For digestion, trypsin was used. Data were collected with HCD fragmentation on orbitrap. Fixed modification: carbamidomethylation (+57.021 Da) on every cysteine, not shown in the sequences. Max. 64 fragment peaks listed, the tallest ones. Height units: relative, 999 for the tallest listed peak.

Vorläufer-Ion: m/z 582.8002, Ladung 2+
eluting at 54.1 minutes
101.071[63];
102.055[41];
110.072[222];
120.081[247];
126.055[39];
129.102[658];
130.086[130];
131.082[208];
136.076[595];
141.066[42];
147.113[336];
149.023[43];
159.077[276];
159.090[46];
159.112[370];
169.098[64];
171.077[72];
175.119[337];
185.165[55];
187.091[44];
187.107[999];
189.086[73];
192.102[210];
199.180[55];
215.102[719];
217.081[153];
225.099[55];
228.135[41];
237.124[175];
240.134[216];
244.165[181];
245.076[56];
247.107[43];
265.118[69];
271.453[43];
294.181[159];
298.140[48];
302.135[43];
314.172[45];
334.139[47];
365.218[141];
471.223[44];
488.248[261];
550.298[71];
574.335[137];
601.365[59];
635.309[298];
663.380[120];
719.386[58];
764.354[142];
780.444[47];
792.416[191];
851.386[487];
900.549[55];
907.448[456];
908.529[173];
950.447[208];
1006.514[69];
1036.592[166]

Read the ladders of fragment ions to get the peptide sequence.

The precursor sits at m/z 582.8002 with charge 2+, so the neutral mass is 1163.586 Da.

y ions, from the C-terminus, starting at water plus a proton (19.018):
y1 147.113: +128.095 = K
y2 294.181: +147.068 = F
y3 365.218: +71.037 = A
y5 550.298: +185.080 = possibly A + N, or G + Q
y6 663.380: +113.082 = L/I
y7 792.416: +129.036 = E
y8 907.448: +115.032 = D
y9 1006.514: +99.066 = V
Step from the last y ion to MH+: 158.08 = possibly A + S, or G + T

Partial sequence: {158.08}VDEL{185.080}AFK. Any L could be I.

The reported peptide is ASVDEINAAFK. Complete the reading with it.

The gap of 158.08 is AS, calculated 158.069.
The gap of 185.080 is NA, calculated 185.080.
Its calculated mass is 1163.582 Da, and the precursor gives 1163.586.

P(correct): 99%
Peak annotations:
147.113  y1
294.181  y2
365.218  y3
550.298  y5
663.380  y6
792.416  y7
907.448  y8
1006.514  y9
159.077  b2
129.102  y1-H2O
130.086  y1-NH3
141.066  b2-H2O
240.134  b3-H2O
131.082  a2
302.135  internal SVD
102.055  immonium E
120.081  immonium F